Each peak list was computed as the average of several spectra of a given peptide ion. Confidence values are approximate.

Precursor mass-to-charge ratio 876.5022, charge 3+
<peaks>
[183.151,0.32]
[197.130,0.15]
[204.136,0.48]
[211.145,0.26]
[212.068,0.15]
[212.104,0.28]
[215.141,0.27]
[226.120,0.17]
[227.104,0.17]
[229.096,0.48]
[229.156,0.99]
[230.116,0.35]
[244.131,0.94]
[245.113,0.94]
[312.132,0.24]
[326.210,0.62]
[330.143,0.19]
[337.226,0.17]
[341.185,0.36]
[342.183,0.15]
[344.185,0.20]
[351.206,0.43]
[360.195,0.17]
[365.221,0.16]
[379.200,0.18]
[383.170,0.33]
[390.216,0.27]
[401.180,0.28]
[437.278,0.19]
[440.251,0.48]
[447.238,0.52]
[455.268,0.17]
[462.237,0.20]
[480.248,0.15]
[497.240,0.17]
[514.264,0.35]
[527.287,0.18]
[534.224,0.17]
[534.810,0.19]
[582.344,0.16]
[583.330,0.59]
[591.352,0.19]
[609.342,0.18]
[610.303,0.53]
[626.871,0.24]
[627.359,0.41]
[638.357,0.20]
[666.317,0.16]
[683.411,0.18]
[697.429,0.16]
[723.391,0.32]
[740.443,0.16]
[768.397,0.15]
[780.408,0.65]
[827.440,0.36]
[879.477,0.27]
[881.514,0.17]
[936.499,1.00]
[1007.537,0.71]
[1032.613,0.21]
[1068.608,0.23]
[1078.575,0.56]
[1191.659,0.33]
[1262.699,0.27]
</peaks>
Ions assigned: y2 = 204.136 | y3 = 390.216 | y4 = 447.238 | y5 = 610.303 | y6 = 723.391 | y7 = 780.408 | y8 = 879.477 | y9 = 936.499 | y10 = 1007.537 | y11 = 1078.575 | y12 = 1191.659 | y13 = 1262.699 | b2 = 229.096 | b3 = 330.143 | b4 = 401.180 | b5 = 514.264 | b11 = 1068.608 | b2-NH3 = 212.068 | b3-H2O = 312.132 | b4-H2O = 383.170 | b5-NH3 = 497.240 | b6-H2O = 609.342
Match: NNTALILSAVAIAIALAAGVGLYGWGK
Match confidence: confident
Matched intensity: 41%
Bonds covered: 17 of 26

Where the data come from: The sample was taken from Escherichia coli. Precursors were fragmented using HCD.